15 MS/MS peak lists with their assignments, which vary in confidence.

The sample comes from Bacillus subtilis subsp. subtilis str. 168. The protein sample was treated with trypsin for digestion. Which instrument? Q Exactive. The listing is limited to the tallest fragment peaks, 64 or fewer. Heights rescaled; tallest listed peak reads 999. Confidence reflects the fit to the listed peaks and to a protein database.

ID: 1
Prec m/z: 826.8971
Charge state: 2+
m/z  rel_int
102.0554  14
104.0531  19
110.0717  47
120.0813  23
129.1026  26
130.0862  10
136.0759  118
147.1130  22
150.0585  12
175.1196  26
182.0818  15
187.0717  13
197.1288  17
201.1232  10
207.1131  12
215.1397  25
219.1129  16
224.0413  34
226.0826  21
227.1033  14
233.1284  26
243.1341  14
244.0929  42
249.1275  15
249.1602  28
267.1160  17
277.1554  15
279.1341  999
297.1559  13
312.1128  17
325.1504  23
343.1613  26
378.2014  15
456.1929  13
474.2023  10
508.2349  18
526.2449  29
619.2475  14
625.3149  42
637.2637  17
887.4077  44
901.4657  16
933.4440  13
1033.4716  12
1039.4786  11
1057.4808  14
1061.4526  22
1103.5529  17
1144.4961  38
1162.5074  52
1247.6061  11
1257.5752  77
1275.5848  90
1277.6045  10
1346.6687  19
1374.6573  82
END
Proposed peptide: ENVMYIHC[+71.0371]TLVPY
Estimated probability: 90%
Protein: CTP synthase (pyrG, P13242)
Species: Bacillus subtilis
Ions assigned:
182.08  y1
279.13  y2
378.20  y3
244.09  b2
343.16  b3
474.20  b4
637.26  b5
887.41  b7
1061.45  b8
1162.51  b9
1275.58  b10
1374.66  b11
226.08  b2-H2O
325.15  b3-H2O
456.19  b4-H2O
1144.50  b9-H2O
1257.58  b10-H2O
102.06  a1
1346.67  a11
197.13  int(VP)
215.14  int(TL)
249.16  int(YI-CO)
277.16  int(YI)
312.11  int(HC[+71.0371])
526.24  int(IHC[+71.0371]T)
104.05  imm(M)
110.07  imm(H)
136.08  imm(Y)

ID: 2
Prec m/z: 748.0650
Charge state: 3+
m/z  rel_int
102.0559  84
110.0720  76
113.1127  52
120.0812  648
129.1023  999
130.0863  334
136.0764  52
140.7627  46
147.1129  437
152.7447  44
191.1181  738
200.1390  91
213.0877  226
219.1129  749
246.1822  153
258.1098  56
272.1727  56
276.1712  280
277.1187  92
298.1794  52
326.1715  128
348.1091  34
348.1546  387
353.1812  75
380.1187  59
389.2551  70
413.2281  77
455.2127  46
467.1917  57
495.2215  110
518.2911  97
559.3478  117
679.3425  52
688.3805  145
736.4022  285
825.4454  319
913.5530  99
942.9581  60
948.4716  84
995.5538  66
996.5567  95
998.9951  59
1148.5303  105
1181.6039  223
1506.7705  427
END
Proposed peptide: AFEFKLPDIGEGIHEGE(me)IVK
Estimated probability: 75%
Next best: AFEFKLPDIGEGIHE(me)GEIVK (10%); none of these (15%)
Too few site-determining ions to place the modification firmly.
Protein: Dihydrolipoyllysine-residue acetyltransferase component of pyruvate dehydrogenase complex (pdhC, P21883)
Species: Bacillus subtilis
Ions assigned, assuming the first:
147.11  y1
246.18  y2
559.35  y5
688.38  y6
825.45  y7
413.23  y7²⁺
995.55  y9
1181.60  y11
1506.77  y14
219.11  b2
348.15  b3
495.22  b4
736.40  b6
948.47  b8
999.00  b18²⁺
129.10  y1-H2O
130.09  y1-NH3
191.12  a2
213.09  int(PD)
276.17  int(FK)
277.12  int(FE)
326.17  int(LPD)
389.26  int(FKL)
467.19  int(HEGE(me))
102.06  imm(E)
110.07  imm(H)
120.08  imm(F)

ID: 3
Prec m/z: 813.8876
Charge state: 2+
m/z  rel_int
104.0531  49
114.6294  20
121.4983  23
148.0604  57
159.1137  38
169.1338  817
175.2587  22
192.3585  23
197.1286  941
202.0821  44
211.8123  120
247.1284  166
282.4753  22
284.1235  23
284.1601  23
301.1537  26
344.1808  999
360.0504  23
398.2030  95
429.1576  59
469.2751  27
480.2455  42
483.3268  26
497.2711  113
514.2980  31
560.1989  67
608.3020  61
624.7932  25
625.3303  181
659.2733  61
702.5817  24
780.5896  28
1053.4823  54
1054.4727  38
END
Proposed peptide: PVSNVQPTDDMVPVE
Estimated probability: 99%
Formula: C69H111N17O26S
Explained intensity: 88%
Backbone bonds with an ion: 9 of 14
Protein: DNA-directed RNA polymerase subunit beta' (rpoC, P37871)
Species: Bacillus subtilis
Ions assigned:
148.06  y1
247.13  y2
344.18  y3
197.13  b2
284.16  b3
398.20  b4
497.27  b5
625.33  b6
1053.48  b10
480.25  b5-NH3
608.30  b6-NH3
169.13  a2
469.28  a5
202.08  int(SN)
429.16  int(PTDD)
560.20  int(PTDDM)
659.27  int(PTDDMV)
104.05  imm(M)

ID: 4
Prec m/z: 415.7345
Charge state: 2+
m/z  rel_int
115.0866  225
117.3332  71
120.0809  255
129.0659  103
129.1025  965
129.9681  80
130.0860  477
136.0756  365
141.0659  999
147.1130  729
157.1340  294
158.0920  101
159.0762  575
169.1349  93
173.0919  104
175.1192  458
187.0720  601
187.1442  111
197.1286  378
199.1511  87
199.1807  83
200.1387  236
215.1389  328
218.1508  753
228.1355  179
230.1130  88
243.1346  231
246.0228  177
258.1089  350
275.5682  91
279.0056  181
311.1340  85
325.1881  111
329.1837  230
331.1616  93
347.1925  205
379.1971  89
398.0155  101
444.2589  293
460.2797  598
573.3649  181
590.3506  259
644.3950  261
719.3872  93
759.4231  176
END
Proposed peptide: ADAILEAK
Estimated probability: 99%
Formula: C36H63N9O13
Explained intensity: 56%
Backbone bonds with an ion: 7 of 7
Protein: Small ribosomal subunit protein uS2 (rpsB, P21464)
Species: Bacillus subtilis
Ions assigned:
147.11  y1
218.15  y2
347.19  y3
460.28  y4
573.36  y5
644.40  y6
759.42  y7
187.07  b2
258.11  b3
129.10  y1-H2O
130.09  y1-NH3
200.14  y2-H2O
329.18  y3-H2O
159.08  a2
230.11  a3
215.14  int(LE-CO)
243.13  int(LE)

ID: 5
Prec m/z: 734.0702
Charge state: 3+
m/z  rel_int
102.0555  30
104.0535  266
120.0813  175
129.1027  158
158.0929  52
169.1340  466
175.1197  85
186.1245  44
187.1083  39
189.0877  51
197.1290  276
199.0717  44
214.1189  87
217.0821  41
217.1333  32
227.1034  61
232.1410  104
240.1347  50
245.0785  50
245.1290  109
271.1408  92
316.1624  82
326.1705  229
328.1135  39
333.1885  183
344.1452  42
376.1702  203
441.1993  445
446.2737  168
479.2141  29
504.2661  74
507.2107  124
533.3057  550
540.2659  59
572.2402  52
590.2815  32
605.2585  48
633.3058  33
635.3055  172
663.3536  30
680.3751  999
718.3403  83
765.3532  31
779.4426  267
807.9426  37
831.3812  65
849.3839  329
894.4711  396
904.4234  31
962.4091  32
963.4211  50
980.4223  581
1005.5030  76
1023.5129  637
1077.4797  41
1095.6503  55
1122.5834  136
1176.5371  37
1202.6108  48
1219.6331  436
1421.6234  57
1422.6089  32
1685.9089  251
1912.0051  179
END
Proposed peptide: ITVQGYVFDVETRELKSGR via the M+3 peak
Estimated probability: 25%
Next best: none of these (75%)
Ions assigned:
175.12  y1
232.14  y2
1023.51  b9
1122.58  b10
158.09  y1-NH3
197.13  b2-H2O
1005.50  b9-H2O
102.06  imm(E)
120.08  imm(F)

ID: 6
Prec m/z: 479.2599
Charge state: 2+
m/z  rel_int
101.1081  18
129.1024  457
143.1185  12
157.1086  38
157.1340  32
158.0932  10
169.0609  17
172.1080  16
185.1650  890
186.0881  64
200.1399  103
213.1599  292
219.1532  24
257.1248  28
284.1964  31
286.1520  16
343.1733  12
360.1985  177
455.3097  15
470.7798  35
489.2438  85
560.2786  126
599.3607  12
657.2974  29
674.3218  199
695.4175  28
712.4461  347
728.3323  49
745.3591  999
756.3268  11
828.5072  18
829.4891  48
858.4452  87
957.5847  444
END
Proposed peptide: VIANAEGNR(me)
Estimated probability: 85%
Next best: none of these (15%)
Formula: C39H68N14O14
Explained intensity: 65%
Backbone bonds with an ion: 6 of 8
Protein: Chaperone protein DnaK (dnaK, P17820)
Species: Bacillus subtilis
Ions assigned:
360.20  y3
489.24  y4
560.28  y5
674.32  y6
745.36  y7
858.45  y8
213.16  b2
284.20  b3
172.11  y1-NH3
286.15  y2-NH3
343.17  y3-NH3
657.30  y6-NH3
728.33  y7-NH3
185.17  a2
158.09  int(AN-CO)
186.09  int(AN)
257.12  int(ANA)

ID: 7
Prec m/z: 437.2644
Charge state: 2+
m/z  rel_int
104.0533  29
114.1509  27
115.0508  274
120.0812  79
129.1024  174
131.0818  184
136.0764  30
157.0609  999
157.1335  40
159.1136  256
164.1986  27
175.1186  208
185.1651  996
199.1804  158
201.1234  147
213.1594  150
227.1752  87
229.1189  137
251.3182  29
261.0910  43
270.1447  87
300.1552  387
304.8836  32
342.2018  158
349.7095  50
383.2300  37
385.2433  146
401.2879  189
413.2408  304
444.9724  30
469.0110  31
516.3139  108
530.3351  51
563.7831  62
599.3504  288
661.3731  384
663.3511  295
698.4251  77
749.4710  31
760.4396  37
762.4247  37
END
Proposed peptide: no reliable match

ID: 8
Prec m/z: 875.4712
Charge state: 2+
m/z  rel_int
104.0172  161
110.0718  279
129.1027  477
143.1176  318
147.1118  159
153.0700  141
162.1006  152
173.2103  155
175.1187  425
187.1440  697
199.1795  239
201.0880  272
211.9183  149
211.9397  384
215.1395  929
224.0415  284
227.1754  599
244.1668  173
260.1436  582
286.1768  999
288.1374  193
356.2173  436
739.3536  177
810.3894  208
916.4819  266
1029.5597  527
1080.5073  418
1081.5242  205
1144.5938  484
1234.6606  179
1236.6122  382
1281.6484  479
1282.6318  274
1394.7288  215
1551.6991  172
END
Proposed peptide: LLELHDLTQEALAQR
Estimated probability: 90%
Formula: C76H128N22O25
Explained intensity: 32%
Backbone bonds with an ion: 7 of 14
Protein: Nucleoid occlusion protein (noc, P37524)
Species: Bacillus subtilis
Ions assigned:
175.12  y1
916.48  y8
1029.56  y9
1144.59  y10
1281.65  y11
1394.73  y12
227.18  b2
356.22  b3
199.18  a2
110.07  imm(H)

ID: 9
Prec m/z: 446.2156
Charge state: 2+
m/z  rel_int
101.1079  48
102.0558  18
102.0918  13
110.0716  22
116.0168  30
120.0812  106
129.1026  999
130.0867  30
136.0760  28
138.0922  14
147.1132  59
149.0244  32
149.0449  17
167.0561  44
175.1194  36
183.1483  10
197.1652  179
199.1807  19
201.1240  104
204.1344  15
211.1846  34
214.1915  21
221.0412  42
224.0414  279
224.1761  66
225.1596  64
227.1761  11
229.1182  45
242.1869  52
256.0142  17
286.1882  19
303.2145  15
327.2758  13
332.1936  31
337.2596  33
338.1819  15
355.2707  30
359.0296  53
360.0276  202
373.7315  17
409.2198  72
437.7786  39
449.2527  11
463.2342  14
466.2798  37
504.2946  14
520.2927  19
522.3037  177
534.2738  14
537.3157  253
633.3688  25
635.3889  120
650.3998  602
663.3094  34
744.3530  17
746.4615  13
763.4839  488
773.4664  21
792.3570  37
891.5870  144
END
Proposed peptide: VEEAMGQK
Estimated probability: 90%
Formula: C36H62N10O14S
Explained intensity: 28%
Backbone bonds with an ion: 6 of 7
Protein: Elongation factor Ts (tsf, P80700)
Species: Bacillus subtilis
Ions assigned:
147.11  y1
332.19  y3
463.23  y4
534.27  y5
663.31  y6
792.36  y7
229.12  b2
129.10  y1-H2O
130.09  y1-NH3
201.12  a2
101.11  imm(K)
102.06  imm(E)

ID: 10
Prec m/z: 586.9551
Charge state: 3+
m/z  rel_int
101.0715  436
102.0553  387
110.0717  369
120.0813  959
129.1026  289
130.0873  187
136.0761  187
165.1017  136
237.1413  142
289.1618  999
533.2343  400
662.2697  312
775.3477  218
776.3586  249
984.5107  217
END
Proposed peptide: KPITASQEELEEN(deam)NR
Estimated probability: 90%
Formula: C72H119N21O30
Explained intensity: 54%
Backbone bonds with an ion: 4 of 14
Protein: Ribosomal RNA small subunit methyltransferase H (rsmH, Q07876)
Species: Bacillus subtilis
Ions assigned:
289.16  y2
533.23  y4
662.27  y5
775.35  y6
984.51  b9
101.07  imm(Q)
102.06  imm(E)

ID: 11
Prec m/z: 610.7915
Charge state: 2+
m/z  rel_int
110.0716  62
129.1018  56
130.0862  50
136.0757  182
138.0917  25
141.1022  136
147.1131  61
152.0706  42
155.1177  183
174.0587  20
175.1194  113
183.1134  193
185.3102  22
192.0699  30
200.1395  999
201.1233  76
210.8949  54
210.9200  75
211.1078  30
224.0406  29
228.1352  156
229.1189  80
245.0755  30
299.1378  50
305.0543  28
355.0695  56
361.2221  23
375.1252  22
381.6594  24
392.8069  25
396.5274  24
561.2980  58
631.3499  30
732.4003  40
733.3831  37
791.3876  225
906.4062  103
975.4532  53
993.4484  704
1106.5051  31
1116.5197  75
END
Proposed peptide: NISDSE(me)AEVSR
Estimated probability: 85%
Next best: none of these (15%)
Formula: C48H81N15O22
Explained intensity: 65%
Backbone bonds with an ion: 6 of 10
Protein: Phosphoenolpyruvate-protein phosphotransferase (ptsI, P08838)
Species: Bacillus subtilis
Ions assigned:
175.12  y1
361.22  y3
561.30  y5
791.39  y7
906.41  y8
993.45  y9
228.14  b2
975.45  y9-H2O
211.11  b2-NH3
200.14  a2
183.11  int(IS-H2O)
201.12  int(IS)
229.12  int(EV)

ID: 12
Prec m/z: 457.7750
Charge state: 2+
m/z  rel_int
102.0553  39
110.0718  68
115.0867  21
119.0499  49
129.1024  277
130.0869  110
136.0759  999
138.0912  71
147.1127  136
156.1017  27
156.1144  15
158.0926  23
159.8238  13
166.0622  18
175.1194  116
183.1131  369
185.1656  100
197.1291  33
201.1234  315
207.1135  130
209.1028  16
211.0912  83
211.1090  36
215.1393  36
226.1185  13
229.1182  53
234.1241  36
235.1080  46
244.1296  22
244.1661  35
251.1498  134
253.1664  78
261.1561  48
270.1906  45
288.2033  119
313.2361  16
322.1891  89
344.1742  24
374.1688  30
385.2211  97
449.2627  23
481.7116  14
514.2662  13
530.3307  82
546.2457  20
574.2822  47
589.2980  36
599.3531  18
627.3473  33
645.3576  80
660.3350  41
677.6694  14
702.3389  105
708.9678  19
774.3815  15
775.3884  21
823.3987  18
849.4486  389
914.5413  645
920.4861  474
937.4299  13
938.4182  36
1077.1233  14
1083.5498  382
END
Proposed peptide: IRN(deam)EIIR
Estimated probability: 65%
Next best: none of these (35%)
Ions assigned:
175.12  y1
288.20  y2
530.33  y4
645.36  y5
270.19  b2
385.22  b3
514.27  b4
627.35  b5
158.09  y1-NH3
253.17  b2-NH3
599.35  a5
449.26  precursor-NH3²⁺
914.54  precursor
102.06  imm(E)

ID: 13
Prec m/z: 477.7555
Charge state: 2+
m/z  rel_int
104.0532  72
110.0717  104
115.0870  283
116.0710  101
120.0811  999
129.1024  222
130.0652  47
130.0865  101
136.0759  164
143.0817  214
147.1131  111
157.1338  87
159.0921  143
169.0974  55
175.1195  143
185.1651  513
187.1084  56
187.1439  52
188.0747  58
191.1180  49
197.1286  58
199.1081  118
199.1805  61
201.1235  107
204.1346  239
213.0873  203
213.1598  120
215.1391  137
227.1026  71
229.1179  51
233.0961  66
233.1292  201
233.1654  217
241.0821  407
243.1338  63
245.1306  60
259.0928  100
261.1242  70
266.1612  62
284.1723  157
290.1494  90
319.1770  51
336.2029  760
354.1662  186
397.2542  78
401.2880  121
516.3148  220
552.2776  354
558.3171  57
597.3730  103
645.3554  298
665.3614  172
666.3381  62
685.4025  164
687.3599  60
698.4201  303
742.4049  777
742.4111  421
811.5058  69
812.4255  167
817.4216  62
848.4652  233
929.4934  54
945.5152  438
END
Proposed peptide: AAFITDFR(me)
Estimated probability: 40%
Next best: AAFITD(me)FR (5%); none of these (55%)
Too few site-determining ions to place the modification firmly.
Ions assigned, assuming the first:
336.20  y2
552.28  y4
665.36  y5
812.43  y6
143.08  b2
290.15  b3
319.18  y2-NH3
115.09  a2
120.08  imm(F)

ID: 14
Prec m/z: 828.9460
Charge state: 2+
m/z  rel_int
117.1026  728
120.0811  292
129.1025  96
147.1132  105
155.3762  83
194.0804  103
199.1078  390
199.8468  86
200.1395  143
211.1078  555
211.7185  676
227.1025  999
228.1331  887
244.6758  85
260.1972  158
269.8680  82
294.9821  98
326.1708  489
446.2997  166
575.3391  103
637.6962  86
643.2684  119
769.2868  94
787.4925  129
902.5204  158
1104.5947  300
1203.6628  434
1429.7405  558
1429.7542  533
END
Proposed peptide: VQPEVW(ox)DVLESVIK
Estimated probability: 90%
Formula: C76H121N17O24
Explained intensity: 66%
Backbone bonds with an ion: 9 of 13
Protein: DNA-directed RNA polymerase subunit beta' (rpoC, P37871)
Species: Bacillus subtilis
Ions assigned:
147.11  y1
260.20  y2
446.30  y4
575.34  y5
787.49  y7
902.52  y8
1104.59  y9
1203.66  y10
1429.75  y12
228.13  b2
129.10  y1-H2O
211.11  b2-NH3
200.14  a2
199.11  int(PE-CO)
227.10  int(PE)
326.17  int(PEV)
643.27  int(PEVW(ox)D)

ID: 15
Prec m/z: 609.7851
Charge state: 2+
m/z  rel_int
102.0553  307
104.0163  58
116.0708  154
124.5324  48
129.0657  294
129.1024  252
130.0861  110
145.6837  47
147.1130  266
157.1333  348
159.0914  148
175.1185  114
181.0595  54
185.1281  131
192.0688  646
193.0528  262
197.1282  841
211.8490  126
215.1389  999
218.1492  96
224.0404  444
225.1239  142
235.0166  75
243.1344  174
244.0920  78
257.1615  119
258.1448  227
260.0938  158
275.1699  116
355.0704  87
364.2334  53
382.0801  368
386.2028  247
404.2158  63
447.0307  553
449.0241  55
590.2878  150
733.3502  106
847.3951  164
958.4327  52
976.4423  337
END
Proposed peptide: EIENE(me)WEQK
Estimated probability: 90%
Formula: C53H79N13O20
Explained intensity: 44%
Backbone bonds with an ion: 7 of 8
Protein: Pyruvate dehydrogenase E1 component subunit alpha (pdhA, P21881)
Species: Bacillus subtilis
Ions assigned:
147.11  y1
275.17  y2
404.22  y3
590.29  y4
733.35  y5
847.40  y6
976.44  y7
243.13  b2
129.10  y1-H2O
130.09  y1-NH3
257.16  y2-H2O
258.14  y2-NH3
386.20  y3-H2O
958.43  y7-H2O
225.12  b2-H2O
102.06  a1
215.14  a2
159.09  imm(W)